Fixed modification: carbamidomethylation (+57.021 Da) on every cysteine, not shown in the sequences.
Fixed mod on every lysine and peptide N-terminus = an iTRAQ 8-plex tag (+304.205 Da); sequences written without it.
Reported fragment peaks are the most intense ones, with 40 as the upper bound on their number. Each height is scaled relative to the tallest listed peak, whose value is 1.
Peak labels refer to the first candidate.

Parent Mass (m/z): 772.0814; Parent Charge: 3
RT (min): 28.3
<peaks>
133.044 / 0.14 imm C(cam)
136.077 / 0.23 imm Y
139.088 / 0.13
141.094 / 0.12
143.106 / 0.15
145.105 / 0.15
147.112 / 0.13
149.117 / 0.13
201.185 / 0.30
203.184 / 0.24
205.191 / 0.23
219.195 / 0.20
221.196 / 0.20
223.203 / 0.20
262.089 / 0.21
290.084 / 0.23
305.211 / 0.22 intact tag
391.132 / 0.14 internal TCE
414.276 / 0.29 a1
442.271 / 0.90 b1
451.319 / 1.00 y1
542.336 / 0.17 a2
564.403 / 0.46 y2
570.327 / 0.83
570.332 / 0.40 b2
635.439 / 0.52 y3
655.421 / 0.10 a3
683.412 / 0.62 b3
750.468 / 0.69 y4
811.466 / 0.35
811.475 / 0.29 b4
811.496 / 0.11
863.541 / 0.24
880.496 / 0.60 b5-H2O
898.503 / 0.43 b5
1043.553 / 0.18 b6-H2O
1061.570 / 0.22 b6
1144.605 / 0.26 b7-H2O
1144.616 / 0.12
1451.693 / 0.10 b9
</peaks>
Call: HQIQSYTCEIDALK (very strong, 99%)
Mods: only the fixed ones
Molecular formula: C87[13C]14H164N26[15N]2O31S
Calculated monoisotopic mass: 2313.2248 Da
Mass error: -1.1 ppm
Bond coverage: 11 of 13
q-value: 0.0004
Source protein: Desmin (DES, A0ABI7XZW9)
Position in protein: 370-383
Residues the ladder does not order: T7-E9

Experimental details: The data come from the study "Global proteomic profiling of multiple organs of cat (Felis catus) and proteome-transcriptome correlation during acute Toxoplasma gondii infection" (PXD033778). Sample organism: Felis catus. The sample: time: 7 days post-infection. The protease used was trypsin. Instrument for these spectra: TripleTOF 5600.